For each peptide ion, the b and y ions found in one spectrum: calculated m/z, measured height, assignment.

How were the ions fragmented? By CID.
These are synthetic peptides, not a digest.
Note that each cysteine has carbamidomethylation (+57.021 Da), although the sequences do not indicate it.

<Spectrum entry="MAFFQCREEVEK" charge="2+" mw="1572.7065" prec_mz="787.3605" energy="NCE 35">
<mass>276.155 350.153 375.224 395.209 471.210 475.224 497.222 504.266 535.731 539.253 600.252 612.788 625.280 633.309 649.786 686.322 714.308 721.840 941.412 949.441 1070.455 1077.499 1199.497 1224.568 1298.566 1371.636 1427.608 1442.673</mass>
<abundance>230 300 270 10 70 20 20 250 70 40 270 160 110 90 210 900 100 210 110 470 410 340 990 320 1000 110 820 50</abundance>
<ann>"y2" "b3" "y3" "y6^2" "b7^2" "y7^2" "b4" "y4" "b8^2" "y8^2" "b9^2" "y9^2" "b5" "y5" "b10^2" "y10^2" "b11^2" "y11^2" "b7" "y7" "b8" "y8" "b9" "y9" "b10" "y10" "b11" "y11"</ann>
</Spectrum>

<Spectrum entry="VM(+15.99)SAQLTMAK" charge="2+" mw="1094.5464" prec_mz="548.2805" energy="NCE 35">
<mass>218.150 247.111 334.143 349.190 405.180 425.229 450.238 498.746 533.239 563.322 646.323 691.381 747.371 762.418 849.450 878.411 949.448 996.485</mass>
<abundance>30 120 50 50 40 10 100 180 50 60 30 100 30 140 1000 30 60 20</abundance>
<ann>"y2" "b2" "b3" "y3" "b4" "y8^2" "y4" "y9^2" "b5" "y5" "b6" "y6" "b7" "y7" "y8" "b8" "b9" "y9"</ann>
</Spectrum>

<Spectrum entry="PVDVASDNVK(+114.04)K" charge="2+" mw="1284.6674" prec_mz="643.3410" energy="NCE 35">
<mass>197.128 312.155 389.251 411.224 438.233 482.261 487.767 488.319 545.280 569.293 570.288 594.815 602.362 684.320 717.389 798.363 804.421 875.458 897.431 974.527 1089.553 1139.569 1188.622</mass>
<abundance>80 620 160 310 30 230 20 80 140 70 30 70 260 160 210 30 910 1000 100 250 660 190 40</abundance>
<ann>"b2" "b3" "y2" "b4" "y7^2" "b5" "y8^2" "y3" "y9^2" "b6" "b10^2" "y10^2" "y4" "b7" "y5" "b8" "y6" "y7" "b9" "y8" "y9" "b10" "y10"</ann>
</Spectrum>